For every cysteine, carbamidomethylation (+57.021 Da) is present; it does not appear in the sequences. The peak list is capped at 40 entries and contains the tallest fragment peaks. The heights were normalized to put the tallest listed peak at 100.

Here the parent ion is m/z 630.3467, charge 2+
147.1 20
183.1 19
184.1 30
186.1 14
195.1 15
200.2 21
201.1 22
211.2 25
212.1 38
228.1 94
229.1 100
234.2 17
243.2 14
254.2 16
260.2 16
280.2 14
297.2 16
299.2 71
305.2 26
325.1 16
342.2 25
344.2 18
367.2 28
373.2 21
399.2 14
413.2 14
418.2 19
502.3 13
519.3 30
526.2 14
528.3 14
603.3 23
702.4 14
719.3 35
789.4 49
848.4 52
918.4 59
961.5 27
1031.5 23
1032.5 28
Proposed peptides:
#1 NNIESVTELLK (confidence 99%)
Modifications: none
Chemical formula: C54H94N14O20
Order not shown by the fragments: none
Annotated peaks: 147.1 (y1) | 201.1 (a2) | 211.2 (b2-H2O) | 212.1 (b2-NH3) | 229.1 (b2) | 243.2 (y2-NH3) | 260.2 (y2) | 325.1 (b3-NH3) | 342.2 (b3) | 373.2 (y3) | 502.3 (y4) | 603.3 (y5) | 702.4 (y6) | 789.4 (y7) | 918.4 (y8) | 1031.5 (y9)

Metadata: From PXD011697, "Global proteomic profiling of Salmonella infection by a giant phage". In terms of species, the sample is from Salmonella phage SPN3US. Sample details: material: cells; medium: M9CA medium with glucose. For digestion, trypsin was used. Instrument | Orbitrap Fusion Lumos. Fragments were measured at unit resolution, so match them within 0.5 m/z.